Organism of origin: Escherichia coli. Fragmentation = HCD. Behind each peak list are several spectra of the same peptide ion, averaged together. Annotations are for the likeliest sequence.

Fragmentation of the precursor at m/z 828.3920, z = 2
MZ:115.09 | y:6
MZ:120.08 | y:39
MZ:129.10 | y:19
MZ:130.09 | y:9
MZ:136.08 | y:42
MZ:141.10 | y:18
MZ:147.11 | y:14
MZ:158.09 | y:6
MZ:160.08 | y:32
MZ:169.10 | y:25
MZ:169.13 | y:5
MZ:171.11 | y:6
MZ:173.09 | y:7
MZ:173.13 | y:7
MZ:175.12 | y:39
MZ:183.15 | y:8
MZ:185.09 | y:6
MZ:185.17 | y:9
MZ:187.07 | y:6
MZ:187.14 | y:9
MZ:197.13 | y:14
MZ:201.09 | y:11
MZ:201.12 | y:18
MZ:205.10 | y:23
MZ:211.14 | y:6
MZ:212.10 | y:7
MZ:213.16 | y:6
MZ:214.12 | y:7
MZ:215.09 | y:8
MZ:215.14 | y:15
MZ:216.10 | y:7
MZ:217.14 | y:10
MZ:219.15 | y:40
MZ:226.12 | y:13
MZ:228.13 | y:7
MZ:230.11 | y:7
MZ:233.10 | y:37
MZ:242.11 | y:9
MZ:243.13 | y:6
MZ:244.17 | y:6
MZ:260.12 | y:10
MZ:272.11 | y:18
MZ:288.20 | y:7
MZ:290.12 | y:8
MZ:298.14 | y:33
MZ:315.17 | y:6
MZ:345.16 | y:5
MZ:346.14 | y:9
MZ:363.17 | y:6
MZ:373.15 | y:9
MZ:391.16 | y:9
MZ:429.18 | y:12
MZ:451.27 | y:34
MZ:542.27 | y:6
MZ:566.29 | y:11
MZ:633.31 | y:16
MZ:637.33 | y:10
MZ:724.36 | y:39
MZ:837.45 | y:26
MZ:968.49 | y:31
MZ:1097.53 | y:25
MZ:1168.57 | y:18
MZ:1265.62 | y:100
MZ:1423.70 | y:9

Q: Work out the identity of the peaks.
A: 175.12 -> y1 +R; 288.20 -> y2 +I; 451.27 -> y3 +Y; 566.29 -> y4 +D; 637.33 -> y5 +A; 724.36 -> y6 +S; 837.45 -> y7 +L; 968.49 -> y8 +M; 1097.53 -> y9 +E; 1168.57 -> y10 +A; 1265.62 -> y11 +P; 633.31 -> y11 2+; 1423.70 -> y13 +GT; 233.10 -> b2 +MT; 290.12 -> b3 +G; 391.16 -> b4 +T; 158.09 -> y1-NH3; 215.09 -> b2-H2O; 272.11 -> b3-H2O; 373.15 -> b4-H2O; 205.10 -> a2; 363.17 -> a4; 141.10 -> int PA-CO; 169.10 -> int PA; 173.09 -> int AE-CO; 173.13 -> int LS-CO; 187.07 -> int AD; 201.09 -> int AE; 201.12 -> int LS; 242.11 -> int TGT-H2O; 260.12 -> int TGT; 298.14 -> int PAE; 429.18 -> int PAEM; 542.27 -> int PAEML; 136.08 -> immonium Y

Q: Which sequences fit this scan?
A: MTGTPAEMLSADYIR [very high]

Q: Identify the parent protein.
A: Alkaline phosphatase isozyme conversion protein (iap, P10423), residues 48 to 62.

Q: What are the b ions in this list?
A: b2, b3 and b4.

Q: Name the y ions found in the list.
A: y1, y2, y3, y4, y5, y6, y7, y8, y9, y10, y11 and y13.

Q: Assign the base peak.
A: m/z 1265.62 is identified as y11, representing the last 11 residues (PAEMLSADYIR), charge 1+.